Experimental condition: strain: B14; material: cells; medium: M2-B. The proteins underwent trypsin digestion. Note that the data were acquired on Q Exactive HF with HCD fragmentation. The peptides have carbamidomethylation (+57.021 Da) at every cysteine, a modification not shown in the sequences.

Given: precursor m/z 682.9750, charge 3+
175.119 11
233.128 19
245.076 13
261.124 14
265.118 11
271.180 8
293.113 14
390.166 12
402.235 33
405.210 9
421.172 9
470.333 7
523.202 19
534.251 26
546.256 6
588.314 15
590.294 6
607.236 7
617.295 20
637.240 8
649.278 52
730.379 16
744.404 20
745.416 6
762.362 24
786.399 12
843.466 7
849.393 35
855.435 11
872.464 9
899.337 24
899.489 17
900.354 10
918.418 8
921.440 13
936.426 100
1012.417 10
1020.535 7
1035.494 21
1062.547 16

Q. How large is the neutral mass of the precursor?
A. Take the m/z, subtract 1.00728, multiply what remains by 3, and you get 2045.903 Da.

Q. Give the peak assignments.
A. 175.119 y1 +R; 405.210 y3 +TE; 534.251 y4 +E; 649.278 y5 +D; 762.362 y6 +L; 849.393 y7 +S; 936.426 y8 +S; 1035.494 y9 +V; 293.113 b2 +YE; 421.172 b3 +Q; 637.240 b5 +SE; 899.337 b7 +FD; 1012.417 b8 +I; 918.418 y8-18; 265.118 a2; 245.076 internal-DE

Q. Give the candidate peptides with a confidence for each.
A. YEQSEFDIVSSLDETER
Posterior probability: 99%